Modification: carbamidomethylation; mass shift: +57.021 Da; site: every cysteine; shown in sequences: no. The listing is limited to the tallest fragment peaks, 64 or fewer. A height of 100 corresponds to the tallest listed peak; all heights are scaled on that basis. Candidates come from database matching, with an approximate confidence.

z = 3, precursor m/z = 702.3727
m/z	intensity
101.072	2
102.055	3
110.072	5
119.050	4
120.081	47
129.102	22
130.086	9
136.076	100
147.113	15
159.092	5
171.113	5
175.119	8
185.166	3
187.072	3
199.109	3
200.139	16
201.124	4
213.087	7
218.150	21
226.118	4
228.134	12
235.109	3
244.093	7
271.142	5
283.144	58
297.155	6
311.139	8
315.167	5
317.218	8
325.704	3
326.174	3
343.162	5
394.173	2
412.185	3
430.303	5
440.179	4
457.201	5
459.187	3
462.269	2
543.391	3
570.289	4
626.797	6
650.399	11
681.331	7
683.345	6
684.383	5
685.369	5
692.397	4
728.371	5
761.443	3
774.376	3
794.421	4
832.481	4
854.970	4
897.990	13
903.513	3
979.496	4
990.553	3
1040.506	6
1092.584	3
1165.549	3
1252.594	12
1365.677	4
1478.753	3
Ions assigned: 136.076 (imm. Y), 283.144 (a2), 120.081 (imm. F), 129.102 (y1-18), 218.150 (y2), 200.139 (y2-18), 147.113 (y1), 897.990 (y17^2), 130.086 (y1-17), 311.139 (b2), 317.218 (y3), 213.087 (int PD), 244.093 (int EN), 171.113 (int VA), 430.303 (y4), 201.124 (y2-17), 187.072 (int GE), 326.174 (int PDI), 761.443 (y14^2), 235.109 (int FS), 543.391 (y5), 102.055 (imm. E), 199.109 (int PT)
Ranked matches:
  YFSGENAIRPTNPDILVAK, 90%
Modified residues: none | Theoretical neutral mass: 2104.0953 Da | Mass error: +0.5 ppm | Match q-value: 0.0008

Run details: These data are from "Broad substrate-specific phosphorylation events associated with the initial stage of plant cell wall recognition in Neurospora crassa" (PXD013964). The sample was prepared from Neurospora crassa. Sample conditions: strain: FGSC 2489; genotype: wild type; medium: Vogel's salts, pre-grown on 2% sucrose; treatment: glucomannodextrins; dose: 2 mM; time: 2 minute. The protease used was trypsin. Run on Q Exactive.